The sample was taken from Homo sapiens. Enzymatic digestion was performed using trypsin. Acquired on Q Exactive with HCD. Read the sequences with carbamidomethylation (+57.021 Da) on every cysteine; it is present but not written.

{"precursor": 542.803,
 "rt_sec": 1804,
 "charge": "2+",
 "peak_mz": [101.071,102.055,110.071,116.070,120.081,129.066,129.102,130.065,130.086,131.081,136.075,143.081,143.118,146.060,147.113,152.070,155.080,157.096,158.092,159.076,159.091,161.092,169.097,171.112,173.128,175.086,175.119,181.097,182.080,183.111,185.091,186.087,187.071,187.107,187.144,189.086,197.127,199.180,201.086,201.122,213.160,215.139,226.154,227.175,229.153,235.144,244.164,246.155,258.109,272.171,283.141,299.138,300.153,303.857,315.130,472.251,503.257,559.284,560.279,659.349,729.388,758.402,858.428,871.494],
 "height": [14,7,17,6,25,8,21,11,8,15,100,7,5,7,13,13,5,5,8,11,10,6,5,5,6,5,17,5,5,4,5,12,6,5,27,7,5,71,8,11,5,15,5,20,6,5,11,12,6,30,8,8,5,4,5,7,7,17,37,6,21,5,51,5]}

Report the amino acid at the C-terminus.
R (arginine).

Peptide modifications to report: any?
No reportable modification.

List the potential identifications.
LIEGLSAEPR (near certain, 99%)

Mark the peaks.
Imm-E at 102.055, y1-NH3+ at 158.092, y1+ at 175.119, a2+ at 199.180, b2+ at 227.175, y2+ at 272.171, int(IEG) at 300.153, y4+ at 472.251, y5+ at 559.284, y7+ at 729.388, y8+ at 858.428

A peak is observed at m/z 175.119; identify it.
m/z 175.119 is labelled y1+, which refers to the last residue (R), charge 1+.